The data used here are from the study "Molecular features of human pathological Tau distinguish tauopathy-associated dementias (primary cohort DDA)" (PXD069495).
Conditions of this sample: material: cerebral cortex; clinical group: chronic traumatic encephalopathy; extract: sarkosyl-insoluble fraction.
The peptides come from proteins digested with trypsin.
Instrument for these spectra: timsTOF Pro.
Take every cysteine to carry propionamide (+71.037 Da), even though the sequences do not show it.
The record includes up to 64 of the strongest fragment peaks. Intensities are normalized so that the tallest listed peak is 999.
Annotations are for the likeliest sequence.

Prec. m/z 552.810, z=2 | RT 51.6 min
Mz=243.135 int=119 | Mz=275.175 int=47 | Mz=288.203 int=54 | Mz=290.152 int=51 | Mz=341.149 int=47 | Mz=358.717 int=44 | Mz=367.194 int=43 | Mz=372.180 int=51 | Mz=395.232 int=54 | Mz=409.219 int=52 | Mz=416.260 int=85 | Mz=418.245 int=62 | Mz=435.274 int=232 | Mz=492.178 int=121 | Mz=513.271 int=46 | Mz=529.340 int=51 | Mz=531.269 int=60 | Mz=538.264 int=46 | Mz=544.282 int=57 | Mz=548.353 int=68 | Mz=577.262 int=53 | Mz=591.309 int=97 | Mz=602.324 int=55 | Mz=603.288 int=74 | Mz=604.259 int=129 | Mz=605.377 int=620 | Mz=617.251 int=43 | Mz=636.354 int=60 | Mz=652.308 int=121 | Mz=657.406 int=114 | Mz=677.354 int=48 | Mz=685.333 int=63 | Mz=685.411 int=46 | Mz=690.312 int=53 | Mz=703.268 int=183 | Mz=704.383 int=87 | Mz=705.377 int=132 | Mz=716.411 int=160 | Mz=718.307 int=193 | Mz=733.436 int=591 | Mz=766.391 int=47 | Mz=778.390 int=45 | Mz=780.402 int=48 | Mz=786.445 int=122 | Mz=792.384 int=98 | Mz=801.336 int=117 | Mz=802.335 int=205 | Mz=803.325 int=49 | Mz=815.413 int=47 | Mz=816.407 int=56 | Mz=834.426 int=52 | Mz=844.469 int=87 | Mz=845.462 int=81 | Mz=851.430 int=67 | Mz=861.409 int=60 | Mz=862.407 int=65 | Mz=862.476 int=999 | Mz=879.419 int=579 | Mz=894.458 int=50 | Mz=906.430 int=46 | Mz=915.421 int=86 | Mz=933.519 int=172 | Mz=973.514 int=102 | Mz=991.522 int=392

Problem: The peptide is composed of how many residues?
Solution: A total of 9 residues.

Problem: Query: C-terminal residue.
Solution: Arginine, symbol R.

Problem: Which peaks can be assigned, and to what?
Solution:
y7: 862.476
y5: 605.377
y6: 733.436
y8: 991.522
y3: 435.274
y6-NH3: 716.411
b2: 243.135
y8-H2O: 973.514
y7-H2O: 844.469
y7-NH3: 845.462
y4: 548.353
y3-NH3: 418.245
y2: 288.203
b3: 372.180

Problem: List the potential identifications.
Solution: {"LEEQGIFLR": 0.99}